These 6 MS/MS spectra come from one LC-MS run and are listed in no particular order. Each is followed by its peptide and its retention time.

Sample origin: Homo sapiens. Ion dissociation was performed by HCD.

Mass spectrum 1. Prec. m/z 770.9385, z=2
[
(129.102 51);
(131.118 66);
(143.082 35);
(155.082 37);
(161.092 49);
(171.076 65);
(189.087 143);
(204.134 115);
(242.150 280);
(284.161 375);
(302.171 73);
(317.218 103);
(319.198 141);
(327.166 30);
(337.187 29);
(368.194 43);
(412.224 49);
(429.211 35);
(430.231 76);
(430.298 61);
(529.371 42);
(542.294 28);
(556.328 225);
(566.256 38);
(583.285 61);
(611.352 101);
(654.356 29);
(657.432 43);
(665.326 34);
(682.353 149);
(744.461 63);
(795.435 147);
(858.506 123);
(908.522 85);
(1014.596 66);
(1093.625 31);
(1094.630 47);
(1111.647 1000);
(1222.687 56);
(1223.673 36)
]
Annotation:
- 204.134: y2 +GK
- 317.218: y3 +L
- 430.298: y4 +I
- 529.371: y5 +V
- 657.432: y7 +GA
- 744.461: y8 +S
- 858.506: y9 +N
- 1014.596: y11 +GV
- 1111.647: y12 +P
- 556.328: y12²⁺
- 189.087: b2 +ST
- 302.171: b3 +L
- 430.231: b4 +Q
- 129.102: y1-H2O
- 1094.630: y12-NH3
- 1222.687: y13-NH3
- 611.352: y13-H2O²⁺
- 171.076: b2-H2O
- 284.161: b3-H2O
- 412.224: b4-H2O
- 161.092: a2
- 155.082: PG internal
- 242.150: LQ internal
- 368.194: PGVN internal
Top hit: STLQPGVNSGAVILGK, probability 0.99
RT (min): 35.0

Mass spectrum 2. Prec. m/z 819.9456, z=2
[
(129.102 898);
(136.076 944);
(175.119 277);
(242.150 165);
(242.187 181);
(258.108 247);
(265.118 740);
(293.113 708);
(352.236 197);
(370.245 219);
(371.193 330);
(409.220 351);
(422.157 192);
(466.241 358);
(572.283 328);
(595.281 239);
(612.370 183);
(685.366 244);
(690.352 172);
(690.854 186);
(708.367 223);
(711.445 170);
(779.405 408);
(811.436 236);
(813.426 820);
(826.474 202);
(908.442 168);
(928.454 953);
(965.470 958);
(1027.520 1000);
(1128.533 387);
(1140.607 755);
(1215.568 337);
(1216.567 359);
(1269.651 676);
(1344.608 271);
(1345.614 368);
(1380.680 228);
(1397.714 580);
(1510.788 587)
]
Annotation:
- 175.119: y1 +R
- 409.220: y3 +SF
- 572.283: y4 +Y
- 685.366: y5 +L
- 813.426: y6 +Q
- 928.454: y7 +D
- 1027.520: y8 +V
- 1140.607: y9 +L
- 1269.651: y10 +E
- 1397.714: y11 +Q
- 1510.788: y12 +L
- 242.187: b2 +KL
- 370.245: b3 +Q
- 612.370: b5 +EL
- 711.445: b6 +V
- 826.474: b7 +D
- 1380.680: y11-NH3
- 690.352: y11-H2O²⁺
- 352.236: b3-H2O
- 811.436: precursor-NH3²⁺
- 242.150: LQ internal
- 258.108: QE internal
- 371.193: LQE internal
- 136.076: Y immonium
- 690.854: y11-H2O²⁺+i
Top hit: KLQELVDQLYSFR, probability 0.99
Looks chimeric with: YEESYGEALEGFSR [z=2] - b2 293.113, b3 422.157, y4 466.241, y5 595.281, y6 708.367, y7 779.405, y8 908.442, y9 965.470, y10 1128.533, y11 1215.568, y12 1344.608
RT (min): 49.6

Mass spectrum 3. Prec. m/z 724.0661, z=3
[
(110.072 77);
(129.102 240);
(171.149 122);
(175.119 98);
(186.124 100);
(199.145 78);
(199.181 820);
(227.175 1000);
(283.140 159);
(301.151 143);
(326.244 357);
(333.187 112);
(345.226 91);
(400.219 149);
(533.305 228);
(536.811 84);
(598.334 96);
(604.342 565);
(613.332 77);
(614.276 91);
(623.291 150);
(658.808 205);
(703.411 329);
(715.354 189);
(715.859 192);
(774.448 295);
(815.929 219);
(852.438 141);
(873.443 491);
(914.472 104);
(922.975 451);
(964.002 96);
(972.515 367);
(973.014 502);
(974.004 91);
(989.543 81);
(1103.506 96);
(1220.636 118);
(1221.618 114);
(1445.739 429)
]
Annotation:
- 175.119: y1 +R
- 333.187: y3 +AS
- 533.305: y5 +TV
- 604.342: y6 +A
- 703.411: y7 +V
- 774.448: y8 +A
- 989.543: y10 +SQ
- 1445.739: y15
- 815.929: y17²⁺ +GK
- 873.443: y18²⁺ +N(deam)
- 922.975: y19²⁺ +V
- 972.515: y20²⁺ +V
- 227.175: b2 +LL
- 326.244: b3 +V
- 914.472: y19-NH3²⁺
- 964.002: y20-NH3²⁺
- 199.181: a2
- 171.149: VV-CO internal
- 186.124: GK internal
- 199.145: VV internal
- 283.140: PQG internal
- 301.151: N(deam)GK internal
- 400.219: VN(deam)GK internal
- 973.014: y20²⁺+i
Top hit: LLVVN(deam)GKPQGSSSQAVATVASR, probability 0.99
RT (min): 31.7

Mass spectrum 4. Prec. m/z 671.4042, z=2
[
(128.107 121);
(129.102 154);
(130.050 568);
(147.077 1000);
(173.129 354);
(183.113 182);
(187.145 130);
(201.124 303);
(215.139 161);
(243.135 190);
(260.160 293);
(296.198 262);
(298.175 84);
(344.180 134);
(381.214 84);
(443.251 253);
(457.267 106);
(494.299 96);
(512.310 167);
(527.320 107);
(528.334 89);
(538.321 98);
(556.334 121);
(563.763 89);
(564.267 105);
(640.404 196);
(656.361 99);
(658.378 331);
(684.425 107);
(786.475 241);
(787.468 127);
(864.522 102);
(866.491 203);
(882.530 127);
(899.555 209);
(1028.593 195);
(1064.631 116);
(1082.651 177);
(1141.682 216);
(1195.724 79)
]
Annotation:
- 147.077: y1 +Q
- 260.160: y2 +L
- 658.378: y6
- 786.475: y7 +K
- 899.555: y8 +L
- 1028.593: y9 +E
- 1141.682: y10 +L
- 201.124: b2 +VT
- 443.251: b4 +LE
- 556.334: b5 +L
- 684.425: b6 +K
- 1082.651: b10
- 1195.724: b11 +L
- 130.050: y1-NH3
- 243.135: y2-NH3
- 344.180: y3-NH3
- 882.530: y8-NH3
- 183.113: b2-H2O
- 296.198: b3-H2O
- 538.321: b5-H2O
- 1064.631: b10-H2O
- 173.129: a2
- 187.145: TL-CO internal
- 215.139: TL internal
- 298.175: PLS internal
- 457.267: TLEL internal
- 512.310: PLSTL internal
Top hit: VTLELKPLSTLQ, probability 0.99
RT (min): 45.7

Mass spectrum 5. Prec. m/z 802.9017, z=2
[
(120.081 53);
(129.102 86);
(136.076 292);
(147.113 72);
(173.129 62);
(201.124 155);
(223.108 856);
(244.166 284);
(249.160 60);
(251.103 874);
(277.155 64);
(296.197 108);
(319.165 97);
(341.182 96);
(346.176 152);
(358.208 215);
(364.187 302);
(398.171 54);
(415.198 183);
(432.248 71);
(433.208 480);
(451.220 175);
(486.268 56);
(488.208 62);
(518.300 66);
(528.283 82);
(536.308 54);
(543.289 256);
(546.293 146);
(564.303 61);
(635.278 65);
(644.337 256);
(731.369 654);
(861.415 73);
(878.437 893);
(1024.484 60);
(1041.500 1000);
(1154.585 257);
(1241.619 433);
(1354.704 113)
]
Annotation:
- 147.113: y1 +K
- 244.166: y2 +P
- 358.208: y3 +N
- 486.268: y4 +Q
- 543.289: y5 +G
- 644.337: y6 +T
- 731.369: y7 +S
- 878.437: y8 +F
- 1041.500: y9 +Y
- 1154.585: y10 +L
- 1241.619: y11 +S
- 1354.704: y12 +L
- 251.103: b2 +SY
- 364.187: b3 +L
- 451.220: b4 +S
- 564.303: b5 +L
- 129.102: y1-H2O
- 341.182: y3-NH3
- 861.415: y8-NH3
- 1024.484: y9-NH3
- 346.176: b3-H2O
- 433.208: b4-H2O
- 546.293: b5-H2O
- 223.108: a2
- 536.308: a5
- 173.129: LS-CO internal
- 201.124: LS internal
- 249.160: YL-CO internal
- 277.155: YL internal
- 398.171: YFS internal
- 120.081: F immonium
- 136.076: Y immonium
Top hit: SYLSLYFSTGQNPK, probability 0.99
RT (min): 44.6

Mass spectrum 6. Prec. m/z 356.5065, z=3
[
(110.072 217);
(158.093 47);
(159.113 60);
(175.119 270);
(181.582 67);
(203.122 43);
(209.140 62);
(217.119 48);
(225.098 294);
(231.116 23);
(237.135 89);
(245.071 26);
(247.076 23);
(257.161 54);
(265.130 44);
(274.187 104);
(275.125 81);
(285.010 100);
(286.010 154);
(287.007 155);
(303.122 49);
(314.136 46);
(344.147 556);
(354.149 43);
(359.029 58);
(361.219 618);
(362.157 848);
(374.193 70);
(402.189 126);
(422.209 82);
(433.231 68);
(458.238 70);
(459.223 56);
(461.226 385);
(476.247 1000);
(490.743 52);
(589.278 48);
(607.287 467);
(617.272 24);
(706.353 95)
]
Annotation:
- 175.119: y1 +R
- 274.187: y2 +V
- 361.219: y3 +S
- 476.247: y4 +D
- 607.287: y5 +M
- 706.353: y6 +V
- 422.209: y7²⁺ +H
- 490.743: y8²⁺ +H
- 225.098: b2 +SH
- 362.157: b3 +H
- 181.582: b3²⁺
- 461.226: b4 +V
- 231.116: b4²⁺
- 354.149: b6²⁺ +MD
- 158.093: y1-NH3
- 257.161: y2-NH3
- 458.238: y4-H2O
- 459.223: y4-NH3
- 589.278: y5-H2O
- 344.147: b3-H2O
- 433.231: a4
- 209.140: HV-CO internal
- 237.135: HV internal
- 247.076: MD internal
- 275.125: HH internal
- 374.193: HHV internal
- 110.072: H immonium
Top hit: SHHVMDSVR, probability 0.99
RT (min): 11.9